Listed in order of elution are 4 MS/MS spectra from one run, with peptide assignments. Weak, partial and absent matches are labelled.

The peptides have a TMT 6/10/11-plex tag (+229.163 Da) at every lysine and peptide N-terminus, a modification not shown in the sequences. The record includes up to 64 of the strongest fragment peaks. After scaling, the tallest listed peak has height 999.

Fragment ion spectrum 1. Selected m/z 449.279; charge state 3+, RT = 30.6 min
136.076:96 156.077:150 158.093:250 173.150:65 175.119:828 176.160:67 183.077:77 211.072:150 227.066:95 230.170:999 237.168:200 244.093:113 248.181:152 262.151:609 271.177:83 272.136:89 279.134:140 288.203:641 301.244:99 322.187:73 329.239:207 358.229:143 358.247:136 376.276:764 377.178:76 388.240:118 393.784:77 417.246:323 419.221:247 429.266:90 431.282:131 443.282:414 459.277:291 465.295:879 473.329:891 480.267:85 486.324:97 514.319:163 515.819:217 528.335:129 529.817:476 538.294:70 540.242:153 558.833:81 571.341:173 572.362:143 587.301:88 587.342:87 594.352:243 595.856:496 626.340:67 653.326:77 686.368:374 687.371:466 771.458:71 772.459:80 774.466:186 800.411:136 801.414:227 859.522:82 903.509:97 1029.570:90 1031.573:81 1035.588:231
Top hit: QKVDELR
Posterior probability: 80%
Next best: something unlisted - 20%
Ions assigned:
  230.170 whole tag
  465.295 b4++
  175.119 y1+
  288.203 y2+
  529.817 b5++
  417.246 y3+
  158.093 y1-NH3+
  572.362 int(KVD)
  358.229 b1+
  358.247 b2++
  271.177 y2-NH3+

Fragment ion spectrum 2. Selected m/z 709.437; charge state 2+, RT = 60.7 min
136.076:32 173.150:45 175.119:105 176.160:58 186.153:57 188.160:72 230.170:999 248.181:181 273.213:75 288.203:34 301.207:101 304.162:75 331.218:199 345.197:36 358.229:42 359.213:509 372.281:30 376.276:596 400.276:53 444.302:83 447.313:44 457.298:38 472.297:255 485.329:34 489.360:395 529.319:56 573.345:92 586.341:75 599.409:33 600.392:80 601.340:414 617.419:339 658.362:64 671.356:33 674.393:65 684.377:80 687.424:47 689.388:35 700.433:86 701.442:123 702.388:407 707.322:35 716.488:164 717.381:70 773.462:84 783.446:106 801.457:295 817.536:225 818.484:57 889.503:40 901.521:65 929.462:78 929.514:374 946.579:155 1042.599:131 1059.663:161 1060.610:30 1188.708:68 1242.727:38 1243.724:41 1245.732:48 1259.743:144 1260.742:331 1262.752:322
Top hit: ELETVQLK
Posterior probability: 99%
Molecular formula: C58[13C]8H114N12[15N]2O19 | Calculated monoisotopic mass: 1416.8594 Da | Cleavages seen: 7 of 7 | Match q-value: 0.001
Ions assigned:
  230.170 whole tag
  376.276 y1+
  359.213 b1+
  601.340 b3+
  702.388 b4+
  489.360 y2+
  929.514 b6+
  617.419 y3+
  801.457 b5+
  472.297 b2+
  817.536 y5+
  331.218 a1+
  716.488 y4+
  1059.663 y7+
  946.579 y6+
  1042.599 b7+
  783.446 b5-H2O+
  573.345 a3+
  700.433 precursor-H2O++
  773.462 a5+
  444.302 a2+
  684.377 b4-H2O+
  600.392 y3-NH3+
  674.393 a4+
  901.521 a6+
  599.409 y3-H2O+

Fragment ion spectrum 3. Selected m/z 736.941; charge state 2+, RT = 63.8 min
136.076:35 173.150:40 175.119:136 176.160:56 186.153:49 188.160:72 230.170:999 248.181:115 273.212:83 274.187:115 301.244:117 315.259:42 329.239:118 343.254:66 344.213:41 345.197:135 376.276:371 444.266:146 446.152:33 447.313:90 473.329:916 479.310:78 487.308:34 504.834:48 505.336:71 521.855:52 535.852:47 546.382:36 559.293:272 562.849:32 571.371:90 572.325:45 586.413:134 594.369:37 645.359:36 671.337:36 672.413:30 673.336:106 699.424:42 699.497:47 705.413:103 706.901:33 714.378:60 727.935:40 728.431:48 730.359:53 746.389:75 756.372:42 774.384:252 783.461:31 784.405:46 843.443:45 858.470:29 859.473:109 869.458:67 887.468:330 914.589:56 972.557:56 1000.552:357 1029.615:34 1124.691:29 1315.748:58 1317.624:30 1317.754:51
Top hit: VDDPLQSLK
Posterior probability: 35%
Next best: something unlisted - 65%
Ions assigned:
  230.170 whole tag
  376.276 y1+
  559.293 b3+
  444.266 b2+
  329.239 b1+
  301.244 a1+
  914.589 y6+
  728.431 precursor-NH3++
  344.213 y4-NH3++
  727.935 precursor-H2O++
  1029.615 y7+

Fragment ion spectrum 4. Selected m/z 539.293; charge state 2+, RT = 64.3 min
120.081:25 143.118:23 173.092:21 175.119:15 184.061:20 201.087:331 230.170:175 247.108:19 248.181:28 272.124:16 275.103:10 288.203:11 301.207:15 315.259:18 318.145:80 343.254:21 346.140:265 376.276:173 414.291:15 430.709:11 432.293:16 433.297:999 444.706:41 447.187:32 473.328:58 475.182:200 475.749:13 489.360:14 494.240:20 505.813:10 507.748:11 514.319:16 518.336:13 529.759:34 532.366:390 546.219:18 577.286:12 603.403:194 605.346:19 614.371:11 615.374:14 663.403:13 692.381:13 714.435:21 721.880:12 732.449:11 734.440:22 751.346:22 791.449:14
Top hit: none found

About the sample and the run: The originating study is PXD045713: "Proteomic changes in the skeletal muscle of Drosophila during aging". Origin (species): Drosophila melanogaster. The sample: run type: fraction series; strain: w1118; material: thorax (skeletal muscle), male; mixed conditions: age 1 week and 8 weeks; fraction: 15. The enzyme used for digestion was trypsin. Peptides were fragmented with HCD and the spectra were recorded on Orbitrap Fusion.